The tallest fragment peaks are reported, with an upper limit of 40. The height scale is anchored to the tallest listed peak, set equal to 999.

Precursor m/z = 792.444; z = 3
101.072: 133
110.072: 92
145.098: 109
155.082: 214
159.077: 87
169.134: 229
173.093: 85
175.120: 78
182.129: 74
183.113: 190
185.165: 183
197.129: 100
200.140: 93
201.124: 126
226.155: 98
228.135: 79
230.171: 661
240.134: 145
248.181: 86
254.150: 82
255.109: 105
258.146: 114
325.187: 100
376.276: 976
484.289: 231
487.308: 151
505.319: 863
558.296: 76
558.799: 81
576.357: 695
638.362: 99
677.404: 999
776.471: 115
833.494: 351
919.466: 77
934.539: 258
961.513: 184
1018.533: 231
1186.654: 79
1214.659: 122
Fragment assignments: {"376.28": "y1+", "505.32": "y2+", "576.36": "y3+", "677.40": "y4+", "776.47": "y5+", "833.49": "y6+", "934.54": "y7+", "484.29": "b4+", "638.36": "b6+", "961.51": "b9+", "1018.53": "b10+", "558.30": "b11++", "1214.66": "b12+", "487.31": "y2-H2O+", "185.17": "a2+", "1186.65": "a12+", "145.10": "int TA-CO", "155.08": "int PG", "159.08": "int TG", "169.13": "int PV-CO", "173.09": "int TA", "183.11": "int VT-H2O", "197.13": "int PV", "200.14": "int VQ-CO", "201.12": "int VT", "228.14": "int VQ", "240.13": "int VTG-H2O", "254.15": "int GPV", "258.15": "int VTG", "325.19": "int PVQ", "101.07": "Q immonium", "230.17": "cleaved tag", "558.80": "b11++ isotope"}
ID: VLDRPGPPEGPVQVTGVTAEK[+229.1629]
Estimated probability: 99%
Calculated monoisotopic mass: 2374.3059 Da
Observed mass: 2374.310 Da
Order not shown by the fragments: V1-R4, P5-G6, P7-E9, Q13-V14

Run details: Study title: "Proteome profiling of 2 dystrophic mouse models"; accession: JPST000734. Source species: Mus musculus. The sample was digested using trypsin. Acquisition: HCD on Q Exactive.